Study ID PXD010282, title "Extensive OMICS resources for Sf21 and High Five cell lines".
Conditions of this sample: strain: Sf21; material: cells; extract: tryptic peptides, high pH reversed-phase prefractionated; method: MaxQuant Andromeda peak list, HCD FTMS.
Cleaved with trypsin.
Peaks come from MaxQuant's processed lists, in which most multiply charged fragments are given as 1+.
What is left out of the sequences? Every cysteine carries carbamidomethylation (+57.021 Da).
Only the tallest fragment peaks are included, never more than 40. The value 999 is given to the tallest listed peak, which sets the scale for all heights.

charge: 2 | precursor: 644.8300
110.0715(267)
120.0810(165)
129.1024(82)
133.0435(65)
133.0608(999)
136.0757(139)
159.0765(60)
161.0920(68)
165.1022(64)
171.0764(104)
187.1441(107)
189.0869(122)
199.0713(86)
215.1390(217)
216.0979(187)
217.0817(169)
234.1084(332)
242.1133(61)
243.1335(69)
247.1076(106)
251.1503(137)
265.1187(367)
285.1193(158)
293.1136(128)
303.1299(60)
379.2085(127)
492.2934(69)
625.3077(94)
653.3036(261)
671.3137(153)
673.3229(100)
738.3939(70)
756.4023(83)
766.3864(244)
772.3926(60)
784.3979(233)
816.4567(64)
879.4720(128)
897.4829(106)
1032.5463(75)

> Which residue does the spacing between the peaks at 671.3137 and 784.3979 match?
The observed gap, 113.0842, agrees with the residue mass of leucine or isoleucine (L/I), 113.0841.

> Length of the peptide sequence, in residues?
Length: 11 residues.

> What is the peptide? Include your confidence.
EYLQHLLASTN (99%)

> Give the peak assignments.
[(110.07, "imm(H)"), (133.06, "y1"), (136.08, "imm(Y)"), (159.08, "int AS"), (161.09, "int ST-CO"), (171.08, "int ST-H2O"), (189.09, "int ST"), (216.10, "y2-H2O"), (217.08, "y2-NH3"), (234.11, "y2"), (251.15, "int HL"), (265.12, "a2"), (293.11, "b2"), (303.13, "y3-H2O"), (379.21, "int LQH"), (492.29, "int LQHL"), (653.30, "b5-H2O"), (671.31, "b5"), (756.40, "a6"), (766.39, "b6-H2O"), (784.40, "b6"), (879.47, "b7-H2O"), (897.48, "b7")]

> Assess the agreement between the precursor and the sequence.
m/z (calc) = 644.8302; error = -0.4 ppm.

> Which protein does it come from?
Coatomer subunit beta (LOC118263235, A0A9R0CVX8, Spodoptera frugiperda), residues 850 to 860 (not unique: other genes encoding it, 3).

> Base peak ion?
The m/z 133.0608 peak is y1, meaning the last residue (N), charge 1+.

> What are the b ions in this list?
b2, b5, b6 and b7.